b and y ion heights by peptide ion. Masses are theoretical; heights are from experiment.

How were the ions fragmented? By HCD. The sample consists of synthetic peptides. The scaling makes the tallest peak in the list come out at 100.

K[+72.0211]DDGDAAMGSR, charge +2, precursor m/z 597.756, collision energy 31
Mz:175.119 | relInt:100 | annotation:y1
Mz:316.150 | relInt:11 | annotation:b2
Mz:319.172 | relInt:7 | annotation:y3
Mz:354.161 | relInt:7 | annotation:y7^2
Mz:382.671 | relInt:1 | annotation:y8^2
Mz:431.177 | relInt:6 | annotation:b3
Mz:440.185 | relInt:1 | annotation:y9^2
Mz:450.213 | relInt:13 | annotation:y4
Mz:488.199 | relInt:4 | annotation:b4
Mz:497.698 | relInt:1 | annotation:y10^2
Mz:521.250 | relInt:6 | annotation:y5
Mz:592.287 | relInt:15 | annotation:y6
Mz:603.226 | relInt:1 | annotation:b5
Mz:674.263 | relInt:1 | annotation:b6
Mz:707.314 | relInt:3 | annotation:y7
Mz:764.336 | relInt:5 | annotation:y8
Mz:879.362 | relInt:14 | annotation:y9
Mz:994.389 | relInt:19 | annotation:y10

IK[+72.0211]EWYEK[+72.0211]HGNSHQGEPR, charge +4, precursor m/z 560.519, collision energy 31
Mz:175.119 | relInt:43 | annotation:y1
Mz:222.129 | relInt:1 | annotation:b3^2
Mz:272.172 | relInt:100 | annotation:y2
Mz:293.651 | relInt:3 | annotation:y5^2
Mz:314.207 | relInt:29 | annotation:b2
Mz:315.168 | relInt:13 | annotation:b4^2
Mz:362.180 | relInt:8 | annotation:y6^2
Mz:401.214 | relInt:2 | annotation:y3
Mz:440.213 | relInt:7 | annotation:y11^3
Mz:443.250 | relInt:37 | annotation:b3
Mz:458.236 | relInt:19 | annotation:y4
Mz:461.221 | relInt:7 | annotation:b6^2
Mz:462.718 | relInt:6 | annotation:y8^2
Mz:477.230 | relInt:2 | annotation:b10^3
Mz:491.228 | relInt:17 | annotation:y9^2
Mz:537.582 | relInt:14 | annotation:y13^3
Mz:559.758 | relInt:32 | annotation:y10^2
Mz:586.294 | relInt:29 | annotation:y5
Mz:599.608 | relInt:9 | annotation:y14^3
Mz:613.620 | relInt:3 | annotation:b14^3
Mz:629.329 | relInt:1 | annotation:b4
Mz:642.622 | relInt:5 | annotation:y15^3
Mz:656.634 | relInt:6 | annotation:b15^3
Mz:659.816 | relInt:20 | annotation:y11^2
Mz:688.985 | relInt:5 | annotation:b16^3
Mz:709.328 | relInt:13 | annotation:y16^3
Mz:715.341 | relInt:21 | annotation:b10^2
Mz:724.337 | relInt:7 | annotation:y12^2
Mz:805.869 | relInt:29 | annotation:y13^2
Mz:898.909 | relInt:11 | annotation:y14^2
Mz:921.435 | relInt:23 | annotation:b6
Mz:924.428 | relInt:6 | annotation:y8
Mz:981.450 | relInt:6 | annotation:y9
Mz:1118.509 | relInt:3 | annotation:y10

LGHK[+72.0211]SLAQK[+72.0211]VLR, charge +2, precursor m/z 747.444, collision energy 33
Mz:175.119 | relInt:22 | annotation:y1
Mz:288.203 | relInt:9 | annotation:y2
Mz:308.172 | relInt:41 | annotation:b3
Mz:387.271 | relInt:5 | annotation:y3
Mz:508.288 | relInt:12 | annotation:b4
Mz:587.388 | relInt:8 | annotation:y4
Mz:595.320 | relInt:8 | annotation:b5
Mz:662.391 | relInt:40 | annotation:y10^2
Mz:690.902 | relInt:17 | annotation:y11^2
Mz:708.404 | relInt:7 | annotation:b6
Mz:715.446 | relInt:9 | annotation:y5
Mz:786.483 | relInt:26 | annotation:y6
Mz:899.567 | relInt:24 | annotation:y7
Mz:986.599 | relInt:100 | annotation:y8
Mz:1186.715 | relInt:63 | annotation:y9

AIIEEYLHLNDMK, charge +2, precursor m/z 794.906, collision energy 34
Mz:147.113 | relInt:41 | annotation:y1
Mz:185.128 | relInt:99 | annotation:b2
Mz:278.153 | relInt:68 | annotation:y2
Mz:298.213 | relInt:24 | annotation:b3
Mz:379.187 | relInt:3 | annotation:y6^2
Mz:393.180 | relInt:14 | annotation:y3
Mz:427.255 | relInt:15 | annotation:b4
Mz:507.223 | relInt:36 | annotation:y4
Mz:517.260 | relInt:2 | annotation:y8^2
Mz:556.298 | relInt:13 | annotation:b5
Mz:581.782 | relInt:6 | annotation:y9^2
Mz:620.307 | relInt:54 | annotation:y5
Mz:646.303 | relInt:10 | annotation:y10^2
Mz:656.333 | relInt:7 | annotation:b11^2
Mz:702.845 | relInt:17 | annotation:y11^2
Mz:719.361 | relInt:17 | annotation:b6
Mz:757.366 | relInt:100 | annotation:y6
Mz:759.387 | relInt:12 | annotation:y12^2
Mz:832.445 | relInt:8 | annotation:b7
Mz:870.450 | relInt:45 | annotation:y7
Mz:969.504 | relInt:12 | annotation:b8
Mz:1033.514 | relInt:46 | annotation:y8
Mz:1082.588 | relInt:7 | annotation:b9
Mz:1162.556 | relInt:51 | annotation:y9
Mz:1196.631 | relInt:4 | annotation:b10
Mz:1291.599 | relInt:66 | annotation:y10
Mz:1311.658 | relInt:19 | annotation:b11
Mz:1404.683 | relInt:45 | annotation:y11
Mz:1442.698 | relInt:2 | annotation:b12

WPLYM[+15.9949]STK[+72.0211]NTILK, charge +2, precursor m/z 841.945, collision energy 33
Mz:147.113 | relInt:100 | annotation:y1
Mz:260.197 | relInt:98 | annotation:y2
Mz:397.223 | relInt:94 | annotation:b3
Mz:588.372 | relInt:25 | annotation:y5
Mz:748.905 | relInt:78 | annotation:y12^2
Mz:889.535 | relInt:28 | annotation:y7
Mz:976.567 | relInt:91 | annotation:y8
Mz:1095.518 | relInt:23 | annotation:b8
Mz:1123.603 | relInt:50 | annotation:y9
Mz:1286.666 | relInt:73 | annotation:y10
Mz:1399.750 | relInt:33 | annotation:y11

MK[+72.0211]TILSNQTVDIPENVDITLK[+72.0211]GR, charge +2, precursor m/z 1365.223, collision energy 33
Mz:175.119 | relInt:7 | annotation:y1
Mz:232.140 | relInt:13 | annotation:y2
Mz:332.164 | relInt:23 | annotation:b2
Mz:432.257 | relInt:13 | annotation:y3
Mz:433.212 | relInt:36 | annotation:b3
Mz:545.341 | relInt:7 | annotation:y4
Mz:546.296 | relInt:11 | annotation:b4
Mz:646.388 | relInt:14 | annotation:y5
Mz:657.357 | relInt:2 | annotation:y11^2
Mz:659.380 | relInt:5 | annotation:b5
Mz:746.412 | relInt:3 | annotation:b6
Mz:759.472 | relInt:26 | annotation:y6
Mz:874.499 | relInt:12 | annotation:y7
Mz:973.568 | relInt:5 | annotation:y8
Mz:988.513 | relInt:4 | annotation:b8
Mz:1087.611 | relInt:10 | annotation:y9
Mz:1199.645 | relInt:3 | annotation:y21^2
Mz:1216.653 | relInt:3 | annotation:y10
Mz:1303.656 | relInt:2 | annotation:b11
Mz:1313.706 | relInt:100 | annotation:y11
Mz:1426.790 | relInt:19 | annotation:y12
Mz:1541.817 | relInt:17 | annotation:y13
Mz:1640.885 | relInt:7 | annotation:y14
Mz:1741.933 | relInt:7 | annotation:y15

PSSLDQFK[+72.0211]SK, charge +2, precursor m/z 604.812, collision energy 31
Mz:147.113 | relInt:29 | annotation:y1
Mz:185.092 | relInt:77 | annotation:b2
Mz:234.145 | relInt:48 | annotation:y2
Mz:272.124 | relInt:40 | annotation:b3
Mz:355.198 | relInt:6 | annotation:y5^2
Mz:385.208 | relInt:9 | annotation:b4
Mz:412.711 | relInt:1 | annotation:y6^2
Mz:434.261 | relInt:42 | annotation:y3
Mz:469.253 | relInt:3 | annotation:y7^2
Mz:500.235 | relInt:21 | annotation:b5
Mz:581.329 | relInt:41 | annotation:y4
Mz:628.294 | relInt:8 | annotation:b6
Mz:709.388 | relInt:36 | annotation:y5
Mz:775.362 | relInt:9 | annotation:b7
Mz:824.415 | relInt:84 | annotation:y6
Mz:937.499 | relInt:24 | annotation:y7
Mz:975.478 | relInt:1 | annotation:b8
Mz:1024.531 | relInt:85 | annotation:y8
Mz:1062.510 | relInt:1 | annotation:b9
Mz:1111.563 | relInt:100 | annotation:y9

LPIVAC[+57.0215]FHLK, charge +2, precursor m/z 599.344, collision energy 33
Mz:147.113 | relInt:17 | annotation:y1
Mz:211.144 | relInt:71 | annotation:b2
Mz:260.197 | relInt:10 | annotation:y2
Mz:324.228 | relInt:13 | annotation:b3
Mz:397.256 | relInt:17 | annotation:y3
Mz:423.297 | relInt:7 | annotation:b4
Mz:542.802 | relInt:34 | annotation:y9^2
Mz:544.324 | relInt:9 | annotation:y4
Mz:704.355 | relInt:18 | annotation:y5
Mz:775.392 | relInt:62 | annotation:y6
Mz:874.460 | relInt:100 | annotation:y7
Mz:938.492 | relInt:10 | annotation:b8
Mz:987.544 | relInt:46 | annotation:y8
Mz:1084.597 | relInt:15 | annotation:y9

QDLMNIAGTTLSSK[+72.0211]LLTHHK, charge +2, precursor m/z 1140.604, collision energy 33
Mz:147.113 | relInt:20 | annotation:y1
Mz:244.093 | relInt:13 | annotation:b2
Mz:284.172 | relInt:84 | annotation:y2
Mz:357.177 | relInt:14 | annotation:b3
Mz:421.231 | relInt:68 | annotation:y3
Mz:522.278 | relInt:80 | annotation:y4
Mz:635.362 | relInt:60 | annotation:y5
Mz:748.446 | relInt:31 | annotation:y6
Mz:783.436 | relInt:16 | annotation:y14^2
Mz:948.562 | relInt:26 | annotation:y7
Mz:1035.595 | relInt:35 | annotation:y8
Mz:1122.627 | relInt:81 | annotation:y9
Mz:1235.711 | relInt:27 | annotation:y10
Mz:1336.758 | relInt:43 | annotation:y11
Mz:1494.828 | relInt:81 | annotation:y13
Mz:1565.865 | relInt:100 | annotation:y14

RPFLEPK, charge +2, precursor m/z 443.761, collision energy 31
Mz:147.113 | relInt:20 | annotation:y1
Mz:244.166 | relInt:100 | annotation:y2
Mz:254.161 | relInt:6 | annotation:b2
Mz:257.660 | relInt:1 | annotation:b4^2
Mz:322.182 | relInt:1 | annotation:b5^2
Mz:365.710 | relInt:1 | annotation:y6^2
Mz:370.708 | relInt:1 | annotation:b6^2
Mz:401.230 | relInt:5 | annotation:b3
Mz:514.314 | relInt:11 | annotation:b4
Mz:633.361 | relInt:1 | annotation:y5
Mz:643.356 | relInt:96 | annotation:b5
Mz:730.413 | relInt:5 | annotation:y6
Mz:740.409 | relInt:4 | annotation:b6